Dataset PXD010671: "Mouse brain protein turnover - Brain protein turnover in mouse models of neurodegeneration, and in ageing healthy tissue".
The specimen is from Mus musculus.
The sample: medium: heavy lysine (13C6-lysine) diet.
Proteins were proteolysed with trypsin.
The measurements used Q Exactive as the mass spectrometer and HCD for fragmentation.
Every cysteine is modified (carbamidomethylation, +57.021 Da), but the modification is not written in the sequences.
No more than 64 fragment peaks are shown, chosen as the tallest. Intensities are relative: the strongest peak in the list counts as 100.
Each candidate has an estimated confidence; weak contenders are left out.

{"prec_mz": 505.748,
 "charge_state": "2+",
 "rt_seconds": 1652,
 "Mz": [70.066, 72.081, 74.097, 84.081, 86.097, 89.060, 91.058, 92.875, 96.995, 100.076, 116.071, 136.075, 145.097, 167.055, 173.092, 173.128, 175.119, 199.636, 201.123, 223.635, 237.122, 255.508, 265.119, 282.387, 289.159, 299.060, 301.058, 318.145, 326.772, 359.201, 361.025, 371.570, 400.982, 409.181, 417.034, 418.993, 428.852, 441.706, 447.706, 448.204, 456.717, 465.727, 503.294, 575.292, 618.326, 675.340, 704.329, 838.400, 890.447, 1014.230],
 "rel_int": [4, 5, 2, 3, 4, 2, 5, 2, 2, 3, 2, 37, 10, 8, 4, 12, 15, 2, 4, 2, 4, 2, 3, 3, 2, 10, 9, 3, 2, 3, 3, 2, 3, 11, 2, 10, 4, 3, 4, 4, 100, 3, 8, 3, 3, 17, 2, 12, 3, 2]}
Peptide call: ATYGDTINR
ID confidence: 99%
PTMs: none | Elemental formula: C42H67N13O16 | Intensity explained: 32% | Bonds covered: 6 of 8 | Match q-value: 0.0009 | Organism: Mus musculus | Neutral mass: 1009.481 Da
Ion assignments:
86.097 L/I immonium
136.075 Y immonium
145.097 a2
173.092 b2
175.119 y1
289.159 y2
318.145 b3-H2O
503.294 y4
618.326 y5
675.340 y6
704.329 b7-H2O
838.400 y7